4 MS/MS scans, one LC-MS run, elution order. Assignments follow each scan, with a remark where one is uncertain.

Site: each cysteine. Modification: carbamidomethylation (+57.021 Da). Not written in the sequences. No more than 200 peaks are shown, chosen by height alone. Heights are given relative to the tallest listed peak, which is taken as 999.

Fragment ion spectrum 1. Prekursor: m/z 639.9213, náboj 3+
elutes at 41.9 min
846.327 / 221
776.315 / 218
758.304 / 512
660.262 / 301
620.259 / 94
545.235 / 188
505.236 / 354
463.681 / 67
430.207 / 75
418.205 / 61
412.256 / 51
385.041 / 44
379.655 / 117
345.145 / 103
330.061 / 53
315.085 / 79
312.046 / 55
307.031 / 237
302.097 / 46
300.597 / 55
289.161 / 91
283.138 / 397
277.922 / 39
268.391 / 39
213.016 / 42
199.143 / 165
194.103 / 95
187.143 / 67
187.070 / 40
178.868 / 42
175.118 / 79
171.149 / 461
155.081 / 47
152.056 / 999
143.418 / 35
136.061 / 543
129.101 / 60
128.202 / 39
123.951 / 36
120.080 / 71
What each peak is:
120.080: Imm-F
171.149: a2
175.118: y1
199.143: b2
283.138: internal-PGQ
289.161: y2
302.097: internal-DDA
345.145: y6-H3PO4²⁺
418.205: y3
430.207: internal-PGQF
505.236: y4
545.235: internal-PGQFD
620.259: y5
660.262: internal-PGQFDD
776.315: y7-H3PO4
Top candidate: VVPGQFDDADSS[Phospho]DSENR
Reliability: 60%
Next best: VVPGQFDDADS[Phospho]SDSENR (35%)
Too few site-determining ions to place the modification firmly.

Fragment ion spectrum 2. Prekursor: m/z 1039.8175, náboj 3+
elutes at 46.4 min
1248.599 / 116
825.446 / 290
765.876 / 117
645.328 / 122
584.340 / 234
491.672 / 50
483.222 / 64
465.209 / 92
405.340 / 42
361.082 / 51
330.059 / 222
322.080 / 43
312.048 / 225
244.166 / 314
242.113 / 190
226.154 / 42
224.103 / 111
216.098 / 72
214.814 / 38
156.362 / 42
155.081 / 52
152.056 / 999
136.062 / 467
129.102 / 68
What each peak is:
129.102: y1-H2O
216.098: b2
224.103: internal-PGS-H2O
226.154: y2-H2O
242.113: internal-PGS
244.166: y2
322.080: internal-PGS[Phospho]
483.222: internal-PGSPGS
584.340: y6
645.328: b6
765.876: y18-H3PO4²⁺
825.446: y9
1248.599: b12
Top candidate: TNLTSQSSTTNLPGSPGSPGSPGS[Phospho]PGSPGSVPK
Reliability: 25%
Next best: TNLTSQSSTTNLPGSPGSPGS[Phospho]PGSPGSPGSVPK (20%); TNLTSQSSTTNLPGSPGS[Phospho]PGSPGSPGSPGSVPK (10%)
Too few site-determining ions to place the modification firmly.

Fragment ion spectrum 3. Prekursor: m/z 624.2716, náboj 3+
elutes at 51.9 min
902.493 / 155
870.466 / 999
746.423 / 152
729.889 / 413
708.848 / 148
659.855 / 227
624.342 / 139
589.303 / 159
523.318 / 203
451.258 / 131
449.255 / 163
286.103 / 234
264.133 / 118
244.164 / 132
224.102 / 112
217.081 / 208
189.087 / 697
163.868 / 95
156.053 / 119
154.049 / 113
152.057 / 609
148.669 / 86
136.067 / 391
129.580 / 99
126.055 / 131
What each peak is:
189.087: a2
217.081: b2
244.164: y2
286.103: b3-H3PO4
523.318: y5-H3PO4
659.855: y12-H3PO4²⁺
708.848: y12²⁺
870.466: y8-H3PO4
Top candidate: SES[Phospho]APTLHPYSPLS[Phospho]PK
Reliability: 70%
Next best: SES[Phospho]APTLHPYS[Phospho]PLSPK (10%); S[Phospho]ESAPTLHPYSPLS[Phospho]PK (10%)
Too few site-determining ions to place the modification firmly.

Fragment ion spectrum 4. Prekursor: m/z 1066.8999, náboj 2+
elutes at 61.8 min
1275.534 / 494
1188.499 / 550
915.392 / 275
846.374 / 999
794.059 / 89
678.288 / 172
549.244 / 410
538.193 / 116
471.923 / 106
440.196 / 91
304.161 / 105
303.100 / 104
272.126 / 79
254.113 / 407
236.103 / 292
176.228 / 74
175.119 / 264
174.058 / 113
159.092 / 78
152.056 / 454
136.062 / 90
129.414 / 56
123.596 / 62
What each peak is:
159.092: Imm-W
174.058: b1
175.119: y1
254.113: internal-PSS-H2O
272.126: internal-PSS
303.100: b2
304.161: y2
549.244: y4
678.288: y5
846.374: y7
915.392: y8-H3PO4
1188.499: y11-H3PO4
1275.534: y12-H3PO4
Top candidate: [Acetyl]-MEPSSWSGSES[Phospho]PAENMER
Reliability: 95%
Residues whose order the peaks leave open: P3-S11, P12-A13, N15-M16

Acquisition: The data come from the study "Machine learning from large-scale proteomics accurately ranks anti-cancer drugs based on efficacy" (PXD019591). Species of origin: Homo sapiens. Digested with trypsin. Analysis was carried out on Q Exactive Plus.